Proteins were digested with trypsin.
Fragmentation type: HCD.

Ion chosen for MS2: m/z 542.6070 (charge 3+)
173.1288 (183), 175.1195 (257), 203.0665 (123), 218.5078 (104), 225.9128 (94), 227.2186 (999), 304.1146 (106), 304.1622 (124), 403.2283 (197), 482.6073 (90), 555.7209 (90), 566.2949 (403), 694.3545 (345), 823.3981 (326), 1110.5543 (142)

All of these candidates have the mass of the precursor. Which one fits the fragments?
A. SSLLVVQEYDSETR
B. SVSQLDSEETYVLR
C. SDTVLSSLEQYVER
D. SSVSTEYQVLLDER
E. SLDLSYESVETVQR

The answer is C, SDTVLSSLEQYVER. In terms of matched b and y ions, the counts are 1 for A, 1 for B, 9 for C, 2 for D and 2 for E.

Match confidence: very high, 99%
Fragment assignments:
ion	m/z
y1	175.1195
b2	203.0665
b3	304.1146
y2	304.1622
y3	403.2283
y4	566.2949
y5	694.3545
y6	823.3981
y9	1110.5543